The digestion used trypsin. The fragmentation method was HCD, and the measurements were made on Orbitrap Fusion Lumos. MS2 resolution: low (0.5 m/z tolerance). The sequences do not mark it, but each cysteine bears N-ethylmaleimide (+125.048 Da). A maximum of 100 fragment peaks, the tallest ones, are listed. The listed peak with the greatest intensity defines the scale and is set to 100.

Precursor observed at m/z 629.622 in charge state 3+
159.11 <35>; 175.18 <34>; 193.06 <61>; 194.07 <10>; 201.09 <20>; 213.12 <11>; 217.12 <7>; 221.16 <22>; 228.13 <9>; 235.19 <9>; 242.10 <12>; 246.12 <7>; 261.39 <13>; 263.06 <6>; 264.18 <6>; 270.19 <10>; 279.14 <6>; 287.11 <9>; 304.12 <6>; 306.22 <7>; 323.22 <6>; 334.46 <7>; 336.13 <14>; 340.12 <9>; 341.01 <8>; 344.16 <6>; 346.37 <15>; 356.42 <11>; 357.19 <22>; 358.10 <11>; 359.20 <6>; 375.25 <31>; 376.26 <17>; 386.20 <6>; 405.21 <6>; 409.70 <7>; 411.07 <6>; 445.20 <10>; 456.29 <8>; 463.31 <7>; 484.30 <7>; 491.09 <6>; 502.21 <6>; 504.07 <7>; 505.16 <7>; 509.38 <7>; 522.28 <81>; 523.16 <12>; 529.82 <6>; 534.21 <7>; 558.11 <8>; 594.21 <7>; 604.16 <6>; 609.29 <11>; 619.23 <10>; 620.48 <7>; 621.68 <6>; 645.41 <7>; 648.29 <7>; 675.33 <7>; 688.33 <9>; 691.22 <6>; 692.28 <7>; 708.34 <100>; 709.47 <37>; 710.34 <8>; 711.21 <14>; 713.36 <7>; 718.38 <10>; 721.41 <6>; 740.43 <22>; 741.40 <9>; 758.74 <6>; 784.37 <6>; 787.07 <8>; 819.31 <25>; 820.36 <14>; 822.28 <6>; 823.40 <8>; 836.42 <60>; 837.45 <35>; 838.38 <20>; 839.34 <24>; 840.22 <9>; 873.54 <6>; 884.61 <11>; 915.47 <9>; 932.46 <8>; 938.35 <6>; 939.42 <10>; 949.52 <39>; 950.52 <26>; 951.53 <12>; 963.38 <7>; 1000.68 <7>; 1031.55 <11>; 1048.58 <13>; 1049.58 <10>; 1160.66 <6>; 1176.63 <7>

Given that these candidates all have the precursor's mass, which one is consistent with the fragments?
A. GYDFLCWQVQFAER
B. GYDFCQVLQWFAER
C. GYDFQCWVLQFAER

B, which is GYDFCQVLQWFAER.

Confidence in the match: 0.99
Identified fragments: 159.11 is W immonium; 175.18 is y(1); 193.06 is a(2); 221.16 is b(2); 287.11 is y(2)-NH3; 304.12 is y(2); 336.13 is b(3); 357.19 is y(3)-H2O; 375.25 is y(3); 522.28 is y(4); 523.16 is y(4) iso1; 708.34 is y(5); 709.47 is y(5) iso1; 711.21 is b(5); 822.28 is b(6)-NH3; 836.42 is y(6); 837.45 is y(6) iso1; 839.34 is b(6); 840.22 is b(6) iso1; 915.47 is y(13)++; 932.46 is y(7)-NH3; 938.35 is b(7); 949.52 is y(7); 950.52 is y(7) iso1; 1031.55 is y(8)-NH3; 1048.58 is y(8); 1049.58 is y(8) iso1; 1176.63 is y(9)